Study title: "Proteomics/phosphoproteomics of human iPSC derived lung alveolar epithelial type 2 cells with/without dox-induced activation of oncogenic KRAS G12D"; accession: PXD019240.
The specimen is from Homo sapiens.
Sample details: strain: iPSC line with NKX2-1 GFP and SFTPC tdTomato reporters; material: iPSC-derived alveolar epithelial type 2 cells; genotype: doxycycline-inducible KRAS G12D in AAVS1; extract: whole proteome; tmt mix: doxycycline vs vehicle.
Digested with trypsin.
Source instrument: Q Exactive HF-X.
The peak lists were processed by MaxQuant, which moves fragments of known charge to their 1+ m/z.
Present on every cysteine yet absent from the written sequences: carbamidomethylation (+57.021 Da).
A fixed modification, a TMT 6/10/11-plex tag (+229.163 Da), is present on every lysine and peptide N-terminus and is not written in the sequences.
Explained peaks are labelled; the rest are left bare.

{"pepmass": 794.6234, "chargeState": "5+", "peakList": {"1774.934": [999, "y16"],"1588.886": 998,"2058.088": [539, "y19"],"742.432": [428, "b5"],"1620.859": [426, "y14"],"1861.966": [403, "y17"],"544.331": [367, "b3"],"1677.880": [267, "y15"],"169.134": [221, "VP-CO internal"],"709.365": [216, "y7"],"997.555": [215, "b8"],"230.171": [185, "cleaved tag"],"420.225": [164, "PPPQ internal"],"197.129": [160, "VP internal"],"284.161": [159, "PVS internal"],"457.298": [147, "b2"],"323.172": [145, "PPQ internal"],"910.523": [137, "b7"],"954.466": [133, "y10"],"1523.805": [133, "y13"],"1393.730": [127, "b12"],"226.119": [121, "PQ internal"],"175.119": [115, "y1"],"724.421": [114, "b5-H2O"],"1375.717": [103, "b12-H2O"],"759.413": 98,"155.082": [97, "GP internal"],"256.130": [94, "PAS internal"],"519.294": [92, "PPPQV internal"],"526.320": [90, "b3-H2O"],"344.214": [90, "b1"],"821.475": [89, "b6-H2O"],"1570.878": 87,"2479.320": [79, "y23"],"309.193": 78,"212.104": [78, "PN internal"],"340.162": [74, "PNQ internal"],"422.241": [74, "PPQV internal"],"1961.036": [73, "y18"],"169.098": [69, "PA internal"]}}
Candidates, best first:
- NLSPTPASPNQGPPPQVPVSPGPPKDSSAPGGPPER: firm, 99%
Modifications: only the fixed ones
Elemental formula: C169[13C]8H280N46[15N]2O55
Bond coverage: 18 of 35
Taxon: Homo sapiens
Neutral mass: 3968.081 Da
Residues whose order the peaks leave open: P4-T5, P6-A7, P9-G12, P14-V17, P24-D26, S27-A29, P30-E35